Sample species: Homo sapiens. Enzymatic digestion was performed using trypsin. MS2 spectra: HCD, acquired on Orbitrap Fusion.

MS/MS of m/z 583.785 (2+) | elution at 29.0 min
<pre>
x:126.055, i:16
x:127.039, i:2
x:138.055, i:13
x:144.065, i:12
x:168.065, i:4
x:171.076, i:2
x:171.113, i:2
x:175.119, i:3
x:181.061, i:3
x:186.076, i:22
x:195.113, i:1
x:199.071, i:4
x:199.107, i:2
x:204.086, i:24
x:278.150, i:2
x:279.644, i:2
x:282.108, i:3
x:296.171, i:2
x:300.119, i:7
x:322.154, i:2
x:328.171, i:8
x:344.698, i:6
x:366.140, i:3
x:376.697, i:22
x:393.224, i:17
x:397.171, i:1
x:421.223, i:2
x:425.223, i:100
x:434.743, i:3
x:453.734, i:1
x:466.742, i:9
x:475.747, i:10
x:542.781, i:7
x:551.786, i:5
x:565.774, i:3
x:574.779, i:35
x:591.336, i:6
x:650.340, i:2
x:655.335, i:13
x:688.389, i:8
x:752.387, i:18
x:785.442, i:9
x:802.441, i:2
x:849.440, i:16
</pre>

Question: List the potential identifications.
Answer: ESTPPPHVM(+15.99)R
Reliability: 99%

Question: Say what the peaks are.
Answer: 425.223 [y7(2+)] | 574.779 [prec-H2O(2+)] | 376.697 [y6(2+)] | 752.387 [y6] | 393.224 [y7-CH4SO(2+)] | 849.440 [y7] | 655.335 [y5] | 475.747 [y8(2+)] | 466.742 [y8-H2O(2+)] | 785.442 [y7-CH4SO] | 688.389 [y6-CH4SO] | 328.171 [y5(2+)] | 300.119 [b3-H2O] | 591.336 [y5-CH4SO] | 344.698 [y6-CH4SO(2+)] | 551.786 [prec-CH4SO(2+)] | 199.071 [b2-H2O] | 175.119 [y1] | 296.171 [y5-CH4SO(2+)] | 322.154 [y2] | 199.107 [internal-TP] | 421.223 [y3] | 171.113 [internal-TP-CO] | 195.113 [internal-PP] | 397.171 [b4-H2O]

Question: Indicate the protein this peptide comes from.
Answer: Inter-alpha-trypsin inhibitor heavy chain H2 (ITIH2, P19823), residues 689 to 698.

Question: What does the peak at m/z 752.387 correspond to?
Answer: You are looking at y6 at m/z 752.387, which corresponds to the last 6 residues (PPHVMR), charge 1+.

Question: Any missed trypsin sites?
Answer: It has none.